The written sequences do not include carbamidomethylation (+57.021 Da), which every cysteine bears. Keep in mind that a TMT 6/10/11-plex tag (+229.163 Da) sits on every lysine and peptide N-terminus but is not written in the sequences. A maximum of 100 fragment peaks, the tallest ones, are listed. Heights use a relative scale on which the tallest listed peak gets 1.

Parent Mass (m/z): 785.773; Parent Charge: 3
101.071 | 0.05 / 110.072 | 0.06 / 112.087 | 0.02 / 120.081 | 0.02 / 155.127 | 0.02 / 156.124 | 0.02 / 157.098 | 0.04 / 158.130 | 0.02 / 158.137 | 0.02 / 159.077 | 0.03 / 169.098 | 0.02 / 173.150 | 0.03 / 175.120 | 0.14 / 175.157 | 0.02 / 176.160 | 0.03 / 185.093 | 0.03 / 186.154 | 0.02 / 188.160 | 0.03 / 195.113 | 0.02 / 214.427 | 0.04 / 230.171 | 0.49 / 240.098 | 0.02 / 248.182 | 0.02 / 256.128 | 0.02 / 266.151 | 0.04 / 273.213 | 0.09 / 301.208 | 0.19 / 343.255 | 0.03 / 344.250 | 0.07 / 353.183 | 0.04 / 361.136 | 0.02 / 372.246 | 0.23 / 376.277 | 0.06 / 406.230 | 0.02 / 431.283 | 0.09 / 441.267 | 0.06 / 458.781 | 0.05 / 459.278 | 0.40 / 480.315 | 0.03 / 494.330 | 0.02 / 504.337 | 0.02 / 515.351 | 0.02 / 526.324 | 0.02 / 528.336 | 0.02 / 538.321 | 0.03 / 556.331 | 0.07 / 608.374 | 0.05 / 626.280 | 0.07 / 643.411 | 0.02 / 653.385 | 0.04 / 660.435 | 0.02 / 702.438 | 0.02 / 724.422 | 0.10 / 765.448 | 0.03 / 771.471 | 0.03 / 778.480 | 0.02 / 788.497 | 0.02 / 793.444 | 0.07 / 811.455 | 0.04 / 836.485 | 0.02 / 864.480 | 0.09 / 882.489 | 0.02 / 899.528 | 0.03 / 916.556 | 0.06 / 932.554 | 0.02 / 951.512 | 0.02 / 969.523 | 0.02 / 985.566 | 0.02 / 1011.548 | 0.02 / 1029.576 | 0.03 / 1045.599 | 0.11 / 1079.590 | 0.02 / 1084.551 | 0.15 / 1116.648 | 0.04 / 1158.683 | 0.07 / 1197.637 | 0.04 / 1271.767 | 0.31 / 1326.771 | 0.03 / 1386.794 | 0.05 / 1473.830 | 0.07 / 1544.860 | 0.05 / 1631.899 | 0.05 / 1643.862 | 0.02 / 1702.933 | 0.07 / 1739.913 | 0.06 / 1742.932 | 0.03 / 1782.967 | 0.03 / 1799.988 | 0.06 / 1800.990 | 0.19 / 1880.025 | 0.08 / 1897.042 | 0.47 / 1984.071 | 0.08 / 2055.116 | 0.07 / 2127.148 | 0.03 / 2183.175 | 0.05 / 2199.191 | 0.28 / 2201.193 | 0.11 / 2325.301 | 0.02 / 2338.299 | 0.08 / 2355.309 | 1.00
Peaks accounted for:
m/z 2355.309: p
m/z 230.171: tag ion
m/z 1897.042: y15
m/z 459.278: b3
m/z 1271.767: y8
m/z 372.246: b2
m/z 301.208: b1
m/z 1084.551: b10
m/z 175.120: y1
m/z 1045.599: y6
m/z 724.422: b6
m/z 273.213: a1
m/z 864.480: b8-H2O
m/z 431.283: a3
m/z 1984.071: y16
m/z 1880.025: y15-NH3
m/z 344.250: a2
m/z 2055.116: y17
m/z 1473.830: y10
m/z 556.331: b4
m/z 793.444: b7-H2O
m/z 1702.933: y13
m/z 1158.683: y7
m/z 441.267: b3-H2O
m/z 1799.988: y14
m/z 916.556: y5
m/z 1544.860: y11
m/z 1631.899: y12
m/z 458.781: y5^2+
m/z 1386.794: y9
m/z 101.071: immonium Q
m/z 653.385: b5
m/z 266.151: int(PPA)
m/z 1197.637: b11
m/z 157.098: int(SP-CO)
m/z 353.183: int(ASPP)
m/z 811.455: b7
m/z 899.528: y5-NH3
m/z 771.471: y4-NH3
m/z 538.321: b4-H2O
m/z 1782.967: y14-NH3
m/z 159.077: int(AS)
m/z 185.093: int(SP)
m/z 882.489: b8
m/z 256.128: int(ASP)
m/z 169.098: int(PA)
m/z 969.523: b9
m/z 515.351: y2-NH3
m/z 528.336: a4
m/z 660.435: y3
m/z 643.411: y3-NH3
m/z 788.497: y4
m/z 112.087: immonium R-NH3
m/z 195.113: int(PP)
m/z 361.136: int(SASD)
m/z 951.512: b9-H2O
Call: AASPPASASDLIEQQQKR (near certain)
Modifications: only the fixed ones; Chemical formula: C95[13C]8H173N27[15N]2O33; From protein: Striatin-interacting protein 1 (STRIP1, Q5VSL9); Location: 333-350; Measured neutral mass: 2354.297 Da; Order not shown by the fragments: Q16-K17

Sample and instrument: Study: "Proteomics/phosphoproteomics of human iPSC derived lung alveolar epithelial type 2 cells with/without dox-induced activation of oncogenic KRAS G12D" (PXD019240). The sample is from Homo sapiens. Proteolytic enzyme: trypsin. Instrument of acquisition: Q Exactive HF-X. Multiply charged fragments may be listed at their singly charged m/z, since the data were charge-deconvoluted.